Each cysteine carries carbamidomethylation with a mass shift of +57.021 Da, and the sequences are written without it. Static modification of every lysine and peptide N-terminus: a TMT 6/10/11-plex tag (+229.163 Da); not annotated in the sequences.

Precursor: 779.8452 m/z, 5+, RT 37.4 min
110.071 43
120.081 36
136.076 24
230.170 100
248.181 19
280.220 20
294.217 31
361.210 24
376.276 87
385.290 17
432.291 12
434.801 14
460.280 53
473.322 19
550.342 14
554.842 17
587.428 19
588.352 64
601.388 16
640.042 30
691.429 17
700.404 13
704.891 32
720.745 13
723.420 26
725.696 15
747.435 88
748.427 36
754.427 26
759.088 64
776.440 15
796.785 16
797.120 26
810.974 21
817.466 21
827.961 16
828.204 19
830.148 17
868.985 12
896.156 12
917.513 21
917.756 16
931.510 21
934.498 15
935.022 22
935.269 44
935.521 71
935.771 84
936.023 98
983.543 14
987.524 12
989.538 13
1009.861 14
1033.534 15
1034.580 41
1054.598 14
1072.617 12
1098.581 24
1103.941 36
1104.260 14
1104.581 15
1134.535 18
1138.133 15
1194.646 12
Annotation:
376.28,y1 +K
588.35,y3 +PD
554.84,y5^2 +YK
704.89,y9^2
754.43,y10^2 +V
810.97,y11^2 +I
989.54,y14^2 +LED
817.47,y16^3 +KD
1009.86,y23^3
1033.53,y24^3 +A
587.43,b1 +K
294.22,b1^2
434.80,b4^2 +PIA
723.42,b11^2
640.04,b13^3 +KD
720.75,b15^3 +LE
1138.13,b16^2 +D
759.09,b16^3
796.79,b17^3 +I
776.44,precursor-17^5
120.08,immonium F
136.08,immonium Y
230.17,cleaved tag
797.12,b17^3 isotope
Leading candidate: KPIAGGGGFSDKDLEDIVGGGEYKPDK - good
Formula: C161[13C]20H289N36[15N]5O52
Precursor mass error: +3.7 ppm
Share of listed intensity explained: 40%
Bonds covered: 12 of 26
Protein match: CD99 antigen-like protein 2 (CD99L2, Q8TCZ2)
Position in protein: 137-163
Organism: Homo sapiens

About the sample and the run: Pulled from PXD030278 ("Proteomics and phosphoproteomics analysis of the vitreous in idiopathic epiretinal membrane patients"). The specimen is from Homo sapiens. Sample details: material: vitreous humor. Proteins were digested with trypsin. The mass spectrometer used was Orbitrap Exploris 480, with HCD as the fragmentation method.